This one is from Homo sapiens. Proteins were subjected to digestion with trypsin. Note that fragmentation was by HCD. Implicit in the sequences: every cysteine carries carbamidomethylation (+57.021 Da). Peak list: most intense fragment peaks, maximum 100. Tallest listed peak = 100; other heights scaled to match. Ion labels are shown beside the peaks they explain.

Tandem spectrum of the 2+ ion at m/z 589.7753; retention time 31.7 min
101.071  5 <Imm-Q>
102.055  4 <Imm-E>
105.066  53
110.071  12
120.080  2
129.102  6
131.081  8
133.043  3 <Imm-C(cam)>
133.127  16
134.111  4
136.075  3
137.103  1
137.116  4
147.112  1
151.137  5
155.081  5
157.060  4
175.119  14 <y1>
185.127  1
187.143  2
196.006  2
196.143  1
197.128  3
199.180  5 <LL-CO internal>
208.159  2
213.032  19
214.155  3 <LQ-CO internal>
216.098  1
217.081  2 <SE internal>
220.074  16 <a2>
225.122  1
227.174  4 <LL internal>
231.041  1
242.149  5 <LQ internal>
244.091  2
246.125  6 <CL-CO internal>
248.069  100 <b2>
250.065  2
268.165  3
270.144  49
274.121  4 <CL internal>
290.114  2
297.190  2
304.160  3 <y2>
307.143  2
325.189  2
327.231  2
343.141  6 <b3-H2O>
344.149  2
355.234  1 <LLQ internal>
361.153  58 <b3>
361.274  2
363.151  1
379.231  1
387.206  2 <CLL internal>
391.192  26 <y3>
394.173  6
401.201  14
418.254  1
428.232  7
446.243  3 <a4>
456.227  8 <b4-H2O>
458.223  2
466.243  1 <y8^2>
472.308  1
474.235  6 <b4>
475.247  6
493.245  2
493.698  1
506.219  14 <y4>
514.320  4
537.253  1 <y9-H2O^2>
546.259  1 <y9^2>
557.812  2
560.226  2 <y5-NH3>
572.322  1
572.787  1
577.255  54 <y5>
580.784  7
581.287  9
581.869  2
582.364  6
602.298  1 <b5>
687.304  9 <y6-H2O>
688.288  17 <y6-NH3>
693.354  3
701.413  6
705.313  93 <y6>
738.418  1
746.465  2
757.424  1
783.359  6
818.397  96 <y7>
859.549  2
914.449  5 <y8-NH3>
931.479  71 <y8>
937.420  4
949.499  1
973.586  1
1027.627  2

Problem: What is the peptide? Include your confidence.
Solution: SCLLQADSER, near certain

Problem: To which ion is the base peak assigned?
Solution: m/z 248.069 is assigned as b2, that is, the first 2 residues (SC), charge 1+.